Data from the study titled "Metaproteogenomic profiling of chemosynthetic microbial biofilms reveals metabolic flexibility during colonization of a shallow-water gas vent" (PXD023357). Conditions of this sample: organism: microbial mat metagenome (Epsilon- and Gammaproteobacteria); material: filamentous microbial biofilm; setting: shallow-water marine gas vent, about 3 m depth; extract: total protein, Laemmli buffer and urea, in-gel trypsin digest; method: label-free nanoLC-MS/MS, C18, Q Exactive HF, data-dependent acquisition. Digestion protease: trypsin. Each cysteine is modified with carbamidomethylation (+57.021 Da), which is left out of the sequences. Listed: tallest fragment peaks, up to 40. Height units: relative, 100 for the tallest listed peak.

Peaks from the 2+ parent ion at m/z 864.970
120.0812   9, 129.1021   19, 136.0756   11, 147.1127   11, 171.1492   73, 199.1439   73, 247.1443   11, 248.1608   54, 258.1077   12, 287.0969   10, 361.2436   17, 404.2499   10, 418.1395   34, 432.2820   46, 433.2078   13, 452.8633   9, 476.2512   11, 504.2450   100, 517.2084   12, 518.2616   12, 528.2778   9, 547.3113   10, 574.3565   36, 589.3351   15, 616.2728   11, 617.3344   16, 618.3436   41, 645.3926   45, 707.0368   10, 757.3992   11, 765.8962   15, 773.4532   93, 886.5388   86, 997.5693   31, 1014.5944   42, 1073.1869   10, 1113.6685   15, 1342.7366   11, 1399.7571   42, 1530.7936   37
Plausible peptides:
  VVMGGGDVQLGAAGLGVTK | 99%
Modified residues: none
Molecular formula: C74H129N21O24S
Share of listed intensity explained: 63%
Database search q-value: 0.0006
Order taken from the database: G5-D7, G11-A12, G14-L15, G16-V17
Explained peaks: 147.1127 y1, 248.1608 y2, 404.2499 y4, 574.3565 y6, 645.3926 y7, 773.4532 y9, 886.5388 y10, 1014.5944 y11, 1113.6685 y12, 1342.7366 y15, 1399.7571 y16, 1530.7936 y17, 765.8962 y17(2+), 199.1439 b2, 616.2728 b7, 129.1021 y1-H2O, 997.5693 y11-NH3, 171.1492 a2, 287.0969 int GGGD